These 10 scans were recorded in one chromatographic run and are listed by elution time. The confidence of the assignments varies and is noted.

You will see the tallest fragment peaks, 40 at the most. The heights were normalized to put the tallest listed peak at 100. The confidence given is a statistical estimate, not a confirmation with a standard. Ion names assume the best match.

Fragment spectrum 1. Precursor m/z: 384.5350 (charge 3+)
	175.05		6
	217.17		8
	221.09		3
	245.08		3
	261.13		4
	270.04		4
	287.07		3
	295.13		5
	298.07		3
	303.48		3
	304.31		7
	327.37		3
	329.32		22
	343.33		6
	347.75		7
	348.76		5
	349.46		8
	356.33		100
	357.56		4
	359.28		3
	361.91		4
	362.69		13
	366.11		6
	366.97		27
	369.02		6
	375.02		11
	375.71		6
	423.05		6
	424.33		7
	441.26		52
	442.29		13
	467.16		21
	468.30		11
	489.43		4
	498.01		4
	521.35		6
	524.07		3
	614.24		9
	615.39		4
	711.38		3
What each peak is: {"175.05": "y1", "467.16": "y3", "614.24": "y4", "711.38": "y5", "356.33": "y5(2+)", "441.26": "b3", "343.33": "b5(2+)", "489.43": "b7(2+)", "442.29": "b3 M+1", "615.39": "y4 M+1"}
Peptide call: FRHPFYER - very high, 99%
Mods: none | Elemental formula: C55H74N16O12 | Measured neutral mass: 1150.583 Da | Order taken from the database: F1-H3, Y6-E7

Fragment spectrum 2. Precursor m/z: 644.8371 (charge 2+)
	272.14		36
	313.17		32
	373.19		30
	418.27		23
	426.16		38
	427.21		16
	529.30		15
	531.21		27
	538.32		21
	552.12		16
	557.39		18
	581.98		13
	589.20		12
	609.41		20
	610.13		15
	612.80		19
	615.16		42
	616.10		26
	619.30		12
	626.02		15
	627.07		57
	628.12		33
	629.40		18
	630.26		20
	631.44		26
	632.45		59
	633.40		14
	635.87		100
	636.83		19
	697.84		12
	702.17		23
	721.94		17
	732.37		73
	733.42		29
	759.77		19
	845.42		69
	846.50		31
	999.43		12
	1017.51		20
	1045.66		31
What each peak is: {"272.14": "y2", "373.19": "y3", "531.21": "y5", "732.37": "y7", "845.42": "y8", "1045.66": "y10", "557.39": "b5", "1017.51": "b10", "313.17": "b3-H2O", "426.16": "b4-H2O", "999.43": "b10-H2O", "529.30": "a5", "635.87": "p-H2O(2+)", "733.42": "y7 M+1", "846.50": "y8 M+1"}
Peptide call: NESILSNGTTPR - very high, 99%
Mods: none | Elemental formula: C52H89N17O21 | Measured neutral mass: 1287.660 Da | Order taken from the database: N1-E2, S3-I4, S6-N7, G8-T9, P11-R12

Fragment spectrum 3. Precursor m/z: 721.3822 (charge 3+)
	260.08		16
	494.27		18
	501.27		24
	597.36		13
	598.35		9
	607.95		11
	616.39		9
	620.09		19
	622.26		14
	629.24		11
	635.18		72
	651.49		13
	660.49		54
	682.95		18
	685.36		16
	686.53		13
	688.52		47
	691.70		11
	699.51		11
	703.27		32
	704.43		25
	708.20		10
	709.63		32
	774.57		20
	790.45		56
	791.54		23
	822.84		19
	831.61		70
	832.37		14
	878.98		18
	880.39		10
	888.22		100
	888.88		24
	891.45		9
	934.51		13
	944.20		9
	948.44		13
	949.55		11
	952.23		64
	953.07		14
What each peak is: {"494.27": "y4", "622.26": "y5", "790.45": "y7", "891.45": "y8", "948.44": "y9", "660.49": "y12(2+)", "774.57": "y14(2+)", "831.61": "y15(2+)", "888.22": "y16(2+)", "952.23": "y17(2+)", "635.18": "y17(3+)", "688.52": "y18(3+)", "260.08": "b2", "501.27": "b4", "607.95": "b10(2+)", "651.49": "y12-H2O(2+)", "878.98": "y16-H2O(2+)", "597.36": "b5-H2O", "791.54": "y7 M+1"}
Peptide call: VC(+57.02)KLNIDENQGTPAKYGVR - very high, 99%
Mods: carbamidomethylation on C2 | Elemental formula: C92H152N28O30S | Measured neutral mass: 2161.125 Da | Order taken from the database: I6-D7, E8-Q10, P13-A14, Y16-R19

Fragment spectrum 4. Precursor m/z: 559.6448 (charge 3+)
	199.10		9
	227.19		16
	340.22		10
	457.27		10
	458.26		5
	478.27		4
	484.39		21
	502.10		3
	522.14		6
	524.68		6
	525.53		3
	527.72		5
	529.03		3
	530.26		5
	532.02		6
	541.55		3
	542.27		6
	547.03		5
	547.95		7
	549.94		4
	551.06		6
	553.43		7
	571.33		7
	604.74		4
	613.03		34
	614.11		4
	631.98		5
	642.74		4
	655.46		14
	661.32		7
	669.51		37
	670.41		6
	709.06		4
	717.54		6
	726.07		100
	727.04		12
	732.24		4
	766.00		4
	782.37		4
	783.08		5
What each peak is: {"613.03": "y12(2+)", "669.51": "y13(2+)", "726.07": "y14(2+)", "484.39": "y14(3+)", "782.37": "y15(2+)", "227.19": "b2", "340.22": "b3", "199.10": "a2"}
Peptide call: ILLINGGQHFAHSGGR - high, 90%
Mods: none | Elemental formula: C74H117N25O20 | Measured neutral mass: 1675.913 Da | Order taken from the database: N5-R16

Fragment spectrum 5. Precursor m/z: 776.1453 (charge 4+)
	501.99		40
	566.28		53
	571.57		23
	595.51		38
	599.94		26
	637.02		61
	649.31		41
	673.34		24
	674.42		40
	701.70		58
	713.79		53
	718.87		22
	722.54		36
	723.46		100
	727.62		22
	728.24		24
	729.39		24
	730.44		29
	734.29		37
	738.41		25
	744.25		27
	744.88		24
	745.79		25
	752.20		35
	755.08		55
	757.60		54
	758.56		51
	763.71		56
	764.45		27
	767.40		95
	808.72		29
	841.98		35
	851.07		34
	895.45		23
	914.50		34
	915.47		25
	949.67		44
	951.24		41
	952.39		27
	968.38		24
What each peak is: {"951.24": "y17(2+)", "595.51": "b8", "637.02": "b17(2+)", "701.70": "b18(2+)"}
Peptide call: AGGAPAGLPAPAAAGAAEMGSPVGNDQQQRDLR - low, 60%
Measured neutral mass: 3100.552 Da

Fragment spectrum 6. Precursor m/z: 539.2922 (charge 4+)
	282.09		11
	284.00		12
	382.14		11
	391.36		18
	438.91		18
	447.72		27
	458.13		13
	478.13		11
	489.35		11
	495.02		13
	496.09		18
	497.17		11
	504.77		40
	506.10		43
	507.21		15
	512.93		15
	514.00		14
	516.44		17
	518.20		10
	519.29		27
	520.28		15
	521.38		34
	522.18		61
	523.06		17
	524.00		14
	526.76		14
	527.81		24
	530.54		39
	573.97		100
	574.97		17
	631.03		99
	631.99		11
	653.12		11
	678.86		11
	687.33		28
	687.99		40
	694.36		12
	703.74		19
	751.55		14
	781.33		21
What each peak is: {"573.97": "y10(2+)", "631.03": "y11(2+)", "687.33": "y12(2+)", "653.12": "b6", "781.33": "b7", "391.36": "b7(2+)", "447.72": "b8(2+)", "504.77": "b9(2+)"}
Peptide call: GHLSEEQLNPANVEKLFTK - high, 90%
Mods: none | Elemental formula: C95H152N26O31 | Measured neutral mass: 2153.140 Da | Order taken from the database: G1-E6, P10-K19

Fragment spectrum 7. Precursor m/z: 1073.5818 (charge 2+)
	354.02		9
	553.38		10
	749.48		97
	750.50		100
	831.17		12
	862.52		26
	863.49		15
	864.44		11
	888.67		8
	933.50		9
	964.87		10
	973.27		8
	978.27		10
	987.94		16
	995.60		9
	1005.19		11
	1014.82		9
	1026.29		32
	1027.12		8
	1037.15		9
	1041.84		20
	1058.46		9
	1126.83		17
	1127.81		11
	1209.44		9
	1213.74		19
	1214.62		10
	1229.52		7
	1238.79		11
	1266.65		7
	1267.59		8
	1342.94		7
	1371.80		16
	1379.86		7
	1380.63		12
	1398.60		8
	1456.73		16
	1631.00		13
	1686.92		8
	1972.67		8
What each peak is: {"553.38": "y5", "749.48": "y7", "862.52": "y8", "1126.83": "y10", "1213.74": "y11", "933.50": "b8", "1266.65": "b11-H2O", "1267.59": "b11-NH3", "1379.86": "b12-H2O", "1380.63": "b12-NH3", "863.49": "y8 M+1", "1127.81": "y10 M+1", "1214.62": "y11 M+1"}
Peptide call: TFVLTENQSTYIPVAAVHR - high, 90%
Mods: none | Elemental formula: C97H152N26O29 | Measured neutral mass: 2145.149 Da | Order taken from the database: T1-Q8, T10-Y11, P13-V14, A15-R19

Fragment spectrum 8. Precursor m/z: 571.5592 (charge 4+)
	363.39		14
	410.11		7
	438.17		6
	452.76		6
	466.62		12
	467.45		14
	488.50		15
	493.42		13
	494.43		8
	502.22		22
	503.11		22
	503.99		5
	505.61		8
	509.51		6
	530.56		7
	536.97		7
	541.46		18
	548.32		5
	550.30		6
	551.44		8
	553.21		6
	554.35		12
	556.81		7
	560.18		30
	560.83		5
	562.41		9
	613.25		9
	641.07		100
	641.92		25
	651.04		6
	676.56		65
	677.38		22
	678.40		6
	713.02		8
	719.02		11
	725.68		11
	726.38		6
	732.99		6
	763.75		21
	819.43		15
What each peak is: {"641.07": "y13(2+)", "676.56": "y14(2+)", "732.99": "y15(2+)", "819.43": "b9", "502.22": "b11(2+)", "541.46": "y10(2+) or y4"}
Peptide call: TAKYGGLGALAGAAAGALIDHDNR - high, 90%
Mods: none | Elemental formula: C98H159N31O32 | Measured neutral mass: 2282.208 Da | Order taken from the database: T1-A9, G12-R24

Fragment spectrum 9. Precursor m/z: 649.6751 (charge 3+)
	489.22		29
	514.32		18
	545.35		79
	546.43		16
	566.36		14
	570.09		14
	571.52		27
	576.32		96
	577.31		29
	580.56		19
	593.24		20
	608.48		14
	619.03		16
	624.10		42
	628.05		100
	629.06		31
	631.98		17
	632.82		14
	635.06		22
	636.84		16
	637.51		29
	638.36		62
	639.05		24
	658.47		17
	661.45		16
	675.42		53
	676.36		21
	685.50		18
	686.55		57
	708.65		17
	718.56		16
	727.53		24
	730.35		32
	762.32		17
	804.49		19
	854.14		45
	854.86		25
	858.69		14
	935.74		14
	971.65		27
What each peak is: {"489.22": "y4", "576.32": "y5", "675.42": "y6", "580.56": "b12(2+)", "636.84": "b13(2+)", "730.35": "b15(2+)", "858.69": "b17(2+)", "571.52": "b12-H2O(2+)", "628.05": "b13-H2O(2+)", "686.55": "b14(2+) or b7", "577.31": "y5 M+1", "676.36": "y6 M+1"}
Peptide call: LPVASFAEADGTLVSQEGR - high, 90%
Mods: none | Elemental formula: C84H135N23O30 | Measured neutral mass: 1946.003 Da | Order taken from the database: L1-T12, Q16-E17, G18-R19

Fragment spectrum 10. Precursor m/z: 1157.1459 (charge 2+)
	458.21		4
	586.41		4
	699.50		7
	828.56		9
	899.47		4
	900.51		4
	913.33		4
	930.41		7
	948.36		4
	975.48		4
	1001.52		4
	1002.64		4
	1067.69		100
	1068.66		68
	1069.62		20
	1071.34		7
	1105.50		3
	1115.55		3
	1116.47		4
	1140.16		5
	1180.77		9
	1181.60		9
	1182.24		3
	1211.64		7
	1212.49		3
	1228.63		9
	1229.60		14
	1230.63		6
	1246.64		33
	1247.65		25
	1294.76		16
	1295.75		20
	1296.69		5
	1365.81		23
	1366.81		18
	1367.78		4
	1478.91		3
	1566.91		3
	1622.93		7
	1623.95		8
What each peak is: {"458.21": "y4", "586.41": "y6", "699.50": "y7", "828.56": "y8", "899.47": "y9", "1067.69": "y11", "1180.77": "y12", "1294.76": "y13", "1365.81": "y14", "1478.91": "y15", "1622.93": "y17", "1071.34": "y22(2+)", "948.36": "b10", "1246.64": "b13", "930.41": "b10-H2O", "1001.52": "b11-H2O", "1002.64": "b11-NH3", "1115.55": "b12-H2O", "1116.47": "b12-NH3", "1228.63": "b13-H2O", "1229.60": "b13-NH3", "1105.50": "a12", "1068.66": "y11 M+1", "1230.63": "b13-NH3 M+1", "1247.65": "b13 M+1", "1366.81": "y14 M+1", "1623.95": "y17 M+1"}
Peptide call: TAVGSFQGSLANIPAAELGAAVIR - very high, 99%
Mods: none | Elemental formula: C102H169N29O32 | Measured neutral mass: 2312.277 Da | Order taken from the database: T1-A2, V3-Q7, G8-S9, P14-A15, G19-A20, A21-R24

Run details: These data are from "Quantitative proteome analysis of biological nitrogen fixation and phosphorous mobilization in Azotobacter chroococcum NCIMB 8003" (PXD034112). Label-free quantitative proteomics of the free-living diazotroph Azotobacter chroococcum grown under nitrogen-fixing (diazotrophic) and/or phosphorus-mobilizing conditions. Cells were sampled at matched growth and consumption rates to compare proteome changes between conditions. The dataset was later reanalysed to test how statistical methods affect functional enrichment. Sample details: organism: Azotobacter chroococcum; strain: NCIMB 8003; material: cells. Digestion was done with trypsin. MS2 spectra: CID, acquired on Orbitrap Fusion. Fragment masses are of low resolution, good to about 0.5 m/z.